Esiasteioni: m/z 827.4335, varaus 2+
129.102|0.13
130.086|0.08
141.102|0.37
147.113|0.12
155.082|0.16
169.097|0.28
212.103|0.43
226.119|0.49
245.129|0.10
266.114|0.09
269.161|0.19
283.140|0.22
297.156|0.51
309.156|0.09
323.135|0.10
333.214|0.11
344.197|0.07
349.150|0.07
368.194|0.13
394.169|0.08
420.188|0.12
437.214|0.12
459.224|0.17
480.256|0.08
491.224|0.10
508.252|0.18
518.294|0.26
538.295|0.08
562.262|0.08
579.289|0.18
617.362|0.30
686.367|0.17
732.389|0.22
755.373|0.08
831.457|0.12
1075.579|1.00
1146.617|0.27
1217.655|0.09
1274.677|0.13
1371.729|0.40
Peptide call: APNPGAAPFVDVGQSVK
Assignment confidence: 99%
Calculated mass: 1652.8522 Da
Error: +0.1 ppm
Matched intensity: 92%
Bonds covered: 12 of 16
Measured neutral mass: 1652.852 Da
Peak assignments: 1075.579 (y10), 297.156 (internal PGAA), 226.119 (internal PGA), 212.103 (internal PN), 1371.729 (y14), 141.102 (a2), 617.362 (y6), 169.097 (b2), 1146.617 (y11), 518.294 (y5), 732.389 (y7), 283.140 (b3), 579.289 (b7), 508.252 (b6), 459.224 (internal PFVD), 686.367 (y14(2+)), 155.082 (internal PG), 1274.677 (y13), 129.102 (y1-H2O), 831.457 (y8), 147.113 (y1), 420.188 (b5-NH3), 437.214 (b5), 333.214 (y3), 491.224 (b6-NH3), 245.129 (internal PF), 266.114 (b3-NH3), 1217.655 (y12), 309.156 (internal PNP), 130.086 (y1-NH3), 562.262 (b7-NH3), 538.295 (y10(2+)), 480.256 (a6), 344.197 (internal PFV)

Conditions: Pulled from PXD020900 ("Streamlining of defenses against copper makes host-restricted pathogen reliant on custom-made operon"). The sample analysed here came from Bordetella bronchiseptica. French press lysis; ultracentrifugation into soluble and insoluble fractions; short SDS-PAGE stacking, one gel slice per sample, in-gel trypsin digestion; nanoLC C18 500 mm, 170 min gradient; Q Exactive HCD top-15 DDA. Sample details: material: cells; medium: Stainer-Scholte medium. The digesting enzyme was trypsin. Analysis was carried out on Q Exactive.